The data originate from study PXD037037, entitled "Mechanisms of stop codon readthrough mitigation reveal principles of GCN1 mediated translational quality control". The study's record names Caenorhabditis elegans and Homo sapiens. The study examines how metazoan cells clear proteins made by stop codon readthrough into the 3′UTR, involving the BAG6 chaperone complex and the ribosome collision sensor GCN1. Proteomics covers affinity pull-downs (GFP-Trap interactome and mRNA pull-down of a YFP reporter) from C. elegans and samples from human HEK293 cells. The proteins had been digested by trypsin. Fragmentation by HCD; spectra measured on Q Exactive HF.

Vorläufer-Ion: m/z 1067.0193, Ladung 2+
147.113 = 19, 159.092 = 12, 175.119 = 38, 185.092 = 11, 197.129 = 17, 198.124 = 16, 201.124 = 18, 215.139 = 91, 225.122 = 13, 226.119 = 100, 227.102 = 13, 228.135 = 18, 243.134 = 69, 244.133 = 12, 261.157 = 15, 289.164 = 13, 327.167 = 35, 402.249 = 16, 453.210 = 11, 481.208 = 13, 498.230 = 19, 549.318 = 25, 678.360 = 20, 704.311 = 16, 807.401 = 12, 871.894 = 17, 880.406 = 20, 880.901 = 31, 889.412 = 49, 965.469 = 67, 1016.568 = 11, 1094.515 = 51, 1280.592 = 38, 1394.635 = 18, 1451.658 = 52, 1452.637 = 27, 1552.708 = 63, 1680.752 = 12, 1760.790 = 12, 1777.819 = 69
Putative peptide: EILPQTGNWEGTEEFLNR (99%)
Molecular formula: C94H141N25O32
Error: +3.1 ppm
Intensity explained: 83%
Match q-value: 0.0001
Source protein: Glutamate decarboxylase 1 (unc-25, G5EDB7)
Protein positions: 20-37
Precursor neutral mass: 2132.024 Da
Matched peaks: {"159.092": "W immonium", "175.119": "y1+", "198.124": "int PQ-CO", "215.139": "a2+", "225.122": "b2-H2O+", "226.119": "int PQ", "228.135": "int LN", "243.134": "b2+", "289.164": "y2+", "327.167": "int PQT", "402.249": "y3+", "498.230": "int PQTGN", "549.318": "y4+", "678.360": "y5+", "807.401": "y6+", "880.406": "y15-H2O++", "880.901": "y15-NH3++", "889.412": "y15++", "965.469": "y8+", "1094.515": "y9+", "1280.592": "y10+", "1394.635": "y11+", "1451.658": "y12+", "1552.708": "y13+", "1680.752": "y14+", "1760.790": "y15-NH3+", "1777.819": "y15+"}